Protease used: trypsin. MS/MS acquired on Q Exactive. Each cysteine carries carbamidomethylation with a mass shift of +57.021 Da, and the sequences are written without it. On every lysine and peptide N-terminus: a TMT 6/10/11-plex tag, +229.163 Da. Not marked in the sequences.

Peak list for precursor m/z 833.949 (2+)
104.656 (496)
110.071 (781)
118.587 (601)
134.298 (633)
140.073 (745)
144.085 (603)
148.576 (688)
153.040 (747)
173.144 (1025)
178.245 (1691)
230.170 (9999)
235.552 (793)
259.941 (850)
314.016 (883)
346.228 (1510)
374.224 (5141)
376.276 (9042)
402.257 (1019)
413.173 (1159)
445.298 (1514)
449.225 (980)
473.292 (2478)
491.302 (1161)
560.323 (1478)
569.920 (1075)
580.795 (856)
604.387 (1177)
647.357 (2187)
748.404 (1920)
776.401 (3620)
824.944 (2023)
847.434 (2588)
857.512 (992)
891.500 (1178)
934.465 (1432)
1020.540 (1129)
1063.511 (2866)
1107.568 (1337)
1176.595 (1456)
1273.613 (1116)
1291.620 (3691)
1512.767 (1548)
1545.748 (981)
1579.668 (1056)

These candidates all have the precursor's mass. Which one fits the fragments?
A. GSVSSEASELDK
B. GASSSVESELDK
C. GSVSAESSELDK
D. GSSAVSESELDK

A, sequence GSVSSEASELDK. Matching the b and y ions to the spectrum gives 16 for A, 8 for B, 12 for C and 9 for D.

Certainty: 99%
Peaks accounted for:
230.170 tag ion
346.228 a2
374.224 b2
376.276 y1
445.298 a3
473.292 b3
491.302 y2
560.323 b4
604.387 y3
647.357 b5
748.404 a6
776.401 b6
824.944 precursor-H2O^2+
847.434 b7
891.500 y6
934.465 b8
1020.540 y7
1063.511 b9
1107.568 y8
1176.595 b10
1273.613 b11-H2O
1291.620 b11